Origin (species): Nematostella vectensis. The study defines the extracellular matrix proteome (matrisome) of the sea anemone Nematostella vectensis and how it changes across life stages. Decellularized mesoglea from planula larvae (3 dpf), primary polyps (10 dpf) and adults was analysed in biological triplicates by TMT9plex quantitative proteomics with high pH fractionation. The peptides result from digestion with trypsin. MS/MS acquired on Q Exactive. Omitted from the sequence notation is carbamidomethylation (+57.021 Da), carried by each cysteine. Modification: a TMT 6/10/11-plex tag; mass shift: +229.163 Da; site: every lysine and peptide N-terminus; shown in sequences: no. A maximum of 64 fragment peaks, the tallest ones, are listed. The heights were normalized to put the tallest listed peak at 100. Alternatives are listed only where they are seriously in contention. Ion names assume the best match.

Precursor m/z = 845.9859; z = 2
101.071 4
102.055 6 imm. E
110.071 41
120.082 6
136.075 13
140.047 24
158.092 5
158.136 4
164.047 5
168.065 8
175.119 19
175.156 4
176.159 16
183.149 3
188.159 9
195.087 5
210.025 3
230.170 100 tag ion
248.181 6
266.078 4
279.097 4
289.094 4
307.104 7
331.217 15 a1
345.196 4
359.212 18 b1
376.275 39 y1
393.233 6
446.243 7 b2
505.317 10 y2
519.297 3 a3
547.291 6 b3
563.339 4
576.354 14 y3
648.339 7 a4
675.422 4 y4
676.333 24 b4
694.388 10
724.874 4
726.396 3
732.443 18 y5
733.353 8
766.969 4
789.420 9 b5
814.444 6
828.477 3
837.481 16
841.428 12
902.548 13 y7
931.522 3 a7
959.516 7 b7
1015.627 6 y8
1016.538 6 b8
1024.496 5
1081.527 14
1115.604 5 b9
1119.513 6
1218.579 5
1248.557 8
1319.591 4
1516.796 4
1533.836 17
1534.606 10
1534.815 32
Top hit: ESTELGIGVAEK
Assignment confidence: very strong
Modified residues: only the fixed ones
Chemical formula: C68[13C]8H129N15[15N]2O25
Theoretical neutral mass: 1689.9555 Da
Precursor error: +1.1 ppm
Bonds covered: 10 of 11
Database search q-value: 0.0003
From protein: ShKT domain-containing protein (NEMVEDRAFT_v1g239871, A7RPY1)
Taxon: Nematostella vectensis
Precursor neutral mass: 1689.957 Da
Order taken from the database: G6-I7